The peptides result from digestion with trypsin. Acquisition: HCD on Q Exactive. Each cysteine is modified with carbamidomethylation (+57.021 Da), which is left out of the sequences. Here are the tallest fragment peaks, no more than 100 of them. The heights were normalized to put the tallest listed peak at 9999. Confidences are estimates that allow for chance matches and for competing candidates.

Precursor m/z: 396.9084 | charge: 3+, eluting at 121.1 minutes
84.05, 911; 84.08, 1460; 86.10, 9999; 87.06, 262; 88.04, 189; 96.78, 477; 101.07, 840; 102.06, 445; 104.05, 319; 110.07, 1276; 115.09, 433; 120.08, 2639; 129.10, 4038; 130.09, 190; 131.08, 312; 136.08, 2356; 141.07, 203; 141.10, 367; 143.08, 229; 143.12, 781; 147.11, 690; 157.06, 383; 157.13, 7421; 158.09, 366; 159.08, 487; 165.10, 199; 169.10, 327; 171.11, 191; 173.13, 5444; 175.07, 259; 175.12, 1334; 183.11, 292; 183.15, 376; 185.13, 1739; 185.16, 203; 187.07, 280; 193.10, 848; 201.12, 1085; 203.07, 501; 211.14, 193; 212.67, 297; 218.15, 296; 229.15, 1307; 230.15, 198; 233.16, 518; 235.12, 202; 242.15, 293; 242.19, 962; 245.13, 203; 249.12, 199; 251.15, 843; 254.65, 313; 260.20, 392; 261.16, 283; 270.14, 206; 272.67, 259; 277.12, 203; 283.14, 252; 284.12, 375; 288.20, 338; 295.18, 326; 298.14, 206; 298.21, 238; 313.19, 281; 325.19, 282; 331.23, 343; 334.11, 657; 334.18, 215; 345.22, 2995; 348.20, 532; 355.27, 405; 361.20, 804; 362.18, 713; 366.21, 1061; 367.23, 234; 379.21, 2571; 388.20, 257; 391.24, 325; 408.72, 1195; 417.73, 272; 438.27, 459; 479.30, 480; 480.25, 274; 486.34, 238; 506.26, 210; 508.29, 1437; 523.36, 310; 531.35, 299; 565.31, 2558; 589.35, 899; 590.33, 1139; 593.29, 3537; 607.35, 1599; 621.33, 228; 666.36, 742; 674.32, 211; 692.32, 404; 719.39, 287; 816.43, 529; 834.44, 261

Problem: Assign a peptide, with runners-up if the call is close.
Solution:
1) LKIPATGYGIR, high, 99%

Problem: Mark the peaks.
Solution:
y1: 175.12
y2: 288.20
y3: 345.22
y4: 508.29
y4^2: 254.65
y5: 565.31
y6: 666.36
y8: 834.44
y8^2: 417.73
b2: 242.19
b3: 355.27
b5: 523.36
y1-NH3: 158.09
y7-H2O: 719.39
y8-H2O: 816.43
y8-H2O^2: 408.72
b4-NH3^2: 218.15
int. PAT: 270.14
immonium K-NH3: 84.08
immonium L/I: 86.10
immonium Y: 136.08

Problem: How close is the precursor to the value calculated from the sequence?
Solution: Calc. m/z 396.9082, error +0.6 ppm.

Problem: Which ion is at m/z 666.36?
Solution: The annotation at m/z 666.36 is y6, which stands for the last 6 residues (TGYGIR), charge 1+.